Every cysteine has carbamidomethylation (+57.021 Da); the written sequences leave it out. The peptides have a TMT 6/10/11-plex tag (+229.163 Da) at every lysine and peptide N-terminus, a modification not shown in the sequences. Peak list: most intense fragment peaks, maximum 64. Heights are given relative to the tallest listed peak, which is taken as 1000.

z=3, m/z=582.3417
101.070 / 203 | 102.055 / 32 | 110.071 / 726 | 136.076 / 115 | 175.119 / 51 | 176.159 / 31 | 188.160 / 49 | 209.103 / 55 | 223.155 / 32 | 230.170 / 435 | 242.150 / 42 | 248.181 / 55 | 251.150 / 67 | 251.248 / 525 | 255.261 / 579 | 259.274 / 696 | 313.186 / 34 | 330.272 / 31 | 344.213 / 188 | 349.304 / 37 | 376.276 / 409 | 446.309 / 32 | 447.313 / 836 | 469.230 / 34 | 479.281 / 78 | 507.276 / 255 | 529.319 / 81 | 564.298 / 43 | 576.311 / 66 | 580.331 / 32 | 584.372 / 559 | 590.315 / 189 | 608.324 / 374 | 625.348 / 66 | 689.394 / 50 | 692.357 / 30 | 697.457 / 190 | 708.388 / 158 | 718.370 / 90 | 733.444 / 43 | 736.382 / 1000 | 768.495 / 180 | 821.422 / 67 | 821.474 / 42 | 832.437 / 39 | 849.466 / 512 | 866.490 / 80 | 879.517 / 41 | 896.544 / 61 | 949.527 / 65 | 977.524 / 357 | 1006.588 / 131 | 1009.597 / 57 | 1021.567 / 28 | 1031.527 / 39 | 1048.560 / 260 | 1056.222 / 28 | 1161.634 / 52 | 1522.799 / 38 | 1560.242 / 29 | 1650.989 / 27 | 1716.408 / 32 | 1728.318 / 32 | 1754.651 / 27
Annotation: {"y1 +K": 376.276, "y2 +A": 447.313, "y3 +H": 584.372, "y4 +L": 697.457, "y5 +A": 768.495, "y6 +Q": 896.544, "b1 +N": 344.213, "b2 +Y": 507.276, "b3 +T": 608.324, "b4 +Q": 736.382, "b5 +L": 849.466, "b6 +Q": 977.524, "b7 +A": 1048.560, "y6-NH3": 879.517, "b3-H2O": 590.315, "b4-H2O": 718.370, "b5-NH3": 832.437, "b7-NH3": 1031.527, "a2": 479.281, "a3": 580.331, "a4": 708.388, "a5": 821.474, "a6": 949.527, "int. HA": 209.103, "int. LH-CO": 223.155, "int. QL": 242.150, "int. LH": 251.150, "int. LQA": 313.186, "immonium Q": 101.070, "immonium H": 110.071, "immonium Y": 136.076, "whole tag": 230.170}
Proposed peptides:
1. NYTQLQALHAK: high
Chemical formula: C73[13C]8H131N19[15N]2O21
Calculated monoisotopic mass: 1744.0037 Da
Intensity explained: 71%
Backbone bonds with an ion: 10 of 10
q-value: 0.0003
Source protein: Glutathione peroxidase (I6SBG2)
Location: 52-62
Observed mass: 1744.003 Da
Residues whose order the peaks leave open: none

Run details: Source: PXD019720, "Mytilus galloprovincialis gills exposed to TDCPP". Sample: Mytilus galloprovincialis. Conditions of this sample: run type: fraction series; material: gills; mixed conditions: control, solvent control (acetone) and TDCPP 10 µg/L at 7 and 28 days; extract: high pH reversed-phase peptide fraction; fraction: fraction 6. The proteins had been digested by trypsin. Instrument | LTQ Orbitrap Elite.